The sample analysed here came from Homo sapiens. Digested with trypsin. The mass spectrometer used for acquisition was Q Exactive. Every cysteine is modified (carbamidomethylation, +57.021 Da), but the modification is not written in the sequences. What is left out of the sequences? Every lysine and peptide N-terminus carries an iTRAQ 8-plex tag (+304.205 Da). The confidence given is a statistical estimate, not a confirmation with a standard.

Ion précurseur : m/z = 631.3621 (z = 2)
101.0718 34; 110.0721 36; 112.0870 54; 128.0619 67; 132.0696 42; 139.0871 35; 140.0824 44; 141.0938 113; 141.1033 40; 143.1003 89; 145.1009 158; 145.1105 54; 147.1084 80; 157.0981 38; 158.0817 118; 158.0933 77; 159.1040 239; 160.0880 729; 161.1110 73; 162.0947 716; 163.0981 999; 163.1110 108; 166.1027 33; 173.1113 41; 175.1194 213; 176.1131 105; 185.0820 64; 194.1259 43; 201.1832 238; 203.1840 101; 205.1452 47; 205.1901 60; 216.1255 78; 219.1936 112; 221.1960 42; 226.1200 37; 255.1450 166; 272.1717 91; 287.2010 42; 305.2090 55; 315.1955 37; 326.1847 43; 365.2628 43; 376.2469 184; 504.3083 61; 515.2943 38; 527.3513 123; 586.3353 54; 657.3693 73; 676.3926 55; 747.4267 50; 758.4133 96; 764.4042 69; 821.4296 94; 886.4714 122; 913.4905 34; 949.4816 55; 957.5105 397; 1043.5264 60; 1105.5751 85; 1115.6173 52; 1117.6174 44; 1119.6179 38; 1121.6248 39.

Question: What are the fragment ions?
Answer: y1 +R (175.12); y2 +P (272.17); y5 +ATA (515.29); y6 +A (586.34); y7 +A (657.37); y8 +T (758.41); y9 +Q (886.47); b1 +A (376.25); b2 +Q (504.31); b4 +TA (676.39); b5 +A (747.43); y1-NH3 (158.09); y2-NH3 (255.15); y3-NH3 (326.18); immonium Q (101.07); immonium R-NH3 (112.09)

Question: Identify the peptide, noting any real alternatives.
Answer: AQTAAATAPR (high, 99%)

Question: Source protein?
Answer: Succinate dehydrogenase [ubiquinone] iron-sulfur subunit, mitochondrial (SDHB, P21912), residues 29 to 38.

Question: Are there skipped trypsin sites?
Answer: Missed sites: 0.

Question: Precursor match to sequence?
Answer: Theory gives m/z 631.3619; the error is then +0.3 ppm.